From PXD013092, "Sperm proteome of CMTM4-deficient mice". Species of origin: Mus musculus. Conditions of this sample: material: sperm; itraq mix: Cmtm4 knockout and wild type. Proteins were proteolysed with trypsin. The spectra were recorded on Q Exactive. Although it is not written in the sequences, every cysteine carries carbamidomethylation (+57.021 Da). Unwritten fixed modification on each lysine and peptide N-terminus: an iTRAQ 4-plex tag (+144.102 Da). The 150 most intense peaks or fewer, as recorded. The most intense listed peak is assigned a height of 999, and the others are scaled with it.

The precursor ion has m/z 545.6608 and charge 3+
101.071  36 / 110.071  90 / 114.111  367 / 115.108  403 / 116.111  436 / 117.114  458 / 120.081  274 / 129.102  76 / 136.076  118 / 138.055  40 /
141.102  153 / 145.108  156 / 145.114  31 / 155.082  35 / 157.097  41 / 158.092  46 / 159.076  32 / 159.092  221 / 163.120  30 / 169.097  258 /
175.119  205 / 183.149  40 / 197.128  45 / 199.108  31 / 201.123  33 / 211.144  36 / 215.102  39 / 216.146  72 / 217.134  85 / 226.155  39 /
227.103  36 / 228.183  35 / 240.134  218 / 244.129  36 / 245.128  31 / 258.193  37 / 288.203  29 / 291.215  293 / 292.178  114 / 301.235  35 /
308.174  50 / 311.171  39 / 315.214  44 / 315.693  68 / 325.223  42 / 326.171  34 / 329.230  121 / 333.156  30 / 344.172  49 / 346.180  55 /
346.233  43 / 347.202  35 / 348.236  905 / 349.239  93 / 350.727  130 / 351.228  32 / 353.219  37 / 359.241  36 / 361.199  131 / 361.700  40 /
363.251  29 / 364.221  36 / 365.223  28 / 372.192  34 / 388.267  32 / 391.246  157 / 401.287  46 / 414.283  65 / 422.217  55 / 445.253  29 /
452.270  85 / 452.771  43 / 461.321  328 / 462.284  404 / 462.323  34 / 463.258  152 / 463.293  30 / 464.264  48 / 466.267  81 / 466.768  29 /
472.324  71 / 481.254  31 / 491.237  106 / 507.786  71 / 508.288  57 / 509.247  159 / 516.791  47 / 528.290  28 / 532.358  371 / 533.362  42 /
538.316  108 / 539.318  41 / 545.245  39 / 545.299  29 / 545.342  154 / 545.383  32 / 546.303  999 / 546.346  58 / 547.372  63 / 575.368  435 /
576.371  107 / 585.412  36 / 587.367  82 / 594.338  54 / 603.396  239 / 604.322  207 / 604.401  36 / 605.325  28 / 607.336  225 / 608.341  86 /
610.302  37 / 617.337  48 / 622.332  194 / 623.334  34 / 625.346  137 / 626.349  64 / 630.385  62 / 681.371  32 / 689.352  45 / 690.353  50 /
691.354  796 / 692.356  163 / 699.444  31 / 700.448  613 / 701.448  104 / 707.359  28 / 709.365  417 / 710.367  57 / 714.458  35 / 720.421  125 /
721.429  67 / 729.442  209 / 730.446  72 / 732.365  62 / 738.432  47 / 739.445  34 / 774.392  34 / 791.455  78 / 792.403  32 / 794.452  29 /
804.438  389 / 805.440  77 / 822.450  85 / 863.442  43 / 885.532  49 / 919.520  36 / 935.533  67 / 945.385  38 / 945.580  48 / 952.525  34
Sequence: YNSLSILPAALGK
Probability: 99%
PTMs: only the fixed ones
Molecular formula: C70[13C]6H127N17[15N]2O20
Error: -2.5 ppm
Backbone bonds with an ion: 12 of 12
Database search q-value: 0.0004
Source protein: Prostamide/prostaglandin F synthase (Prxl2b, Q9DB60)
Location: 108-120
Protein's organism: Mus musculus
Neutral mass: 1633.961 Da
Explained peaks:
291.215 → y1 +K
348.236 → y2 +G
461.321 → y3 +L
532.358 → y4 +A
603.396 → y5 +A
700.448 → y6 +P
350.727 → y6++
308.174 → b1 +Y
422.217 → b2 +N
509.247 → b3 +S
622.332 → b4 +L
709.365 → b5 +S
822.450 → b6 +I
935.533 → b7 +L
491.237 → b3-H2O
604.322 → b4-H2O
691.354 → b5-H2O
804.438 → b6-H2O
481.254 → a3
594.338 → a4
681.371 → a5
794.452 → a6
141.102 → int PA-CO
169.097 → int PA
183.149 → int LP-CO
201.123 → int SL
211.144 → int LP
240.134 → int PAA
353.219 → int LPAA
136.076 → Imm-Y
145.108 → tag ion
114.111 → tag reporter
115.108 → tag reporter
116.111 → tag reporter
117.114 → tag reporter
349.239 → y2 isotope
351.228 → y6++ isotope
462.323 → y3 isotope
533.362 → y4 isotope
604.401 → y5 isotope
605.325 → b4-H2O isotope
623.334 → b4 isotope
692.356 → b5-H2O isotope
701.448 → y6 isotope
710.367 → b5 isotope
805.440 → b6-H2O isotope